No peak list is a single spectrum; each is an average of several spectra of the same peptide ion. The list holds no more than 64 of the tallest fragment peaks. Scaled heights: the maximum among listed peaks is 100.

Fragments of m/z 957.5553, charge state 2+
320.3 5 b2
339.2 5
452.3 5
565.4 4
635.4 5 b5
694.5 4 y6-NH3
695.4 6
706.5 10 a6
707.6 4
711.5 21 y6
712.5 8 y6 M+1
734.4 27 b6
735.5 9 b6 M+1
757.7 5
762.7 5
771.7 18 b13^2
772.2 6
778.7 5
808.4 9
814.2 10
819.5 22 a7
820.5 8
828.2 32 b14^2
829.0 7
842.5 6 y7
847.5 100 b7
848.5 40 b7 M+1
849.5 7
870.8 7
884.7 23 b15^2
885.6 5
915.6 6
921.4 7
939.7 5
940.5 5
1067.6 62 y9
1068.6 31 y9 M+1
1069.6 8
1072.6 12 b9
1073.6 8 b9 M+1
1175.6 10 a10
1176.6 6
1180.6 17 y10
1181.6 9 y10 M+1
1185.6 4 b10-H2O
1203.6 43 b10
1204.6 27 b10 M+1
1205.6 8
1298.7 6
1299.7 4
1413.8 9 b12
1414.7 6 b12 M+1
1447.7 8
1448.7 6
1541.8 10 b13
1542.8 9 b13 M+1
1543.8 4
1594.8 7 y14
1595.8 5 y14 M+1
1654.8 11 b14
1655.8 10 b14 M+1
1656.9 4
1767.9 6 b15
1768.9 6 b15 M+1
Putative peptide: YRFPAVLPQMPLQLIK (99%)
Chemical formula: C92H148N22O20S
Theoretical neutral mass: 1913.0961 Da
Share of listed intensity explained: 78%
Backbone bonds with an ion: 10 of 15
From protein: Vitellogenin-2 (VTG2, P02845)
Protein's organism: Gallus gallus
Order taken from the database: Y1-R2, F3-A5, P8-Q9, P11-L12

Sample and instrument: The biological source of the sample is Gallus gallus. Fragmentation method: CID. Fragment masses are of low resolution, good to about 0.5 m/z.